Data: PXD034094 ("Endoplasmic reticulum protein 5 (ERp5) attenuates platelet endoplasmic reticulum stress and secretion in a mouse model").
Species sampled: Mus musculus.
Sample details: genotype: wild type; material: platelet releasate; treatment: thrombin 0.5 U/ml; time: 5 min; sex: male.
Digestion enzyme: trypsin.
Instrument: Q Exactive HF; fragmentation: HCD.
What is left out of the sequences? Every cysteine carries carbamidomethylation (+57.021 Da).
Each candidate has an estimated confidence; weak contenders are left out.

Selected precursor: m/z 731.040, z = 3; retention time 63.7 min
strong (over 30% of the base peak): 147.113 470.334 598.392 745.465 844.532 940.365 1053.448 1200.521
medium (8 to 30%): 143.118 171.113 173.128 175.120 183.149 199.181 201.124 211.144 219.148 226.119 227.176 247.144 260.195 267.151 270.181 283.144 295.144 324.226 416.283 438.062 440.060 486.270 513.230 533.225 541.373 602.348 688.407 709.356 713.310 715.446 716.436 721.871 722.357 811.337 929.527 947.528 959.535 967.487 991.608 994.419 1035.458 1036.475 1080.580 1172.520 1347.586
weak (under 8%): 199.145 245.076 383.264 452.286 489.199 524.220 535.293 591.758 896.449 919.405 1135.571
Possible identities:
1. TVEGDHGDEIFFVFGAPLLK (confidence 0.99)
PTMs: none
Share of listed intensity explained: 64%
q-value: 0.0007
Termini: one end was not made by the enzyme
Order not shown by the fragments: T1-V2, E3-E9, P17-L18
Interpreted peaks: y7 745.465, b10 1053.448, y6 598.392, y4 470.334, b11 1200.521, b9 940.365, y8 844.532, y1 147.113, a2 173.128, int(LL) 227.176, int(FV-CO) 219.148, y2 260.195, b12 1347.586, int(GAP) 226.119, y9 991.608, int(PL) 211.144, int(LL-CO) 199.181, b2 201.124, int(FF-CO) 267.151, a11 1172.520, int(PLL) 324.226, int(PL-CO) 183.149, y5 541.373, int(FV) 247.144, int(FF) 295.144, int(DE) 245.076, b11-H2O^2 591.758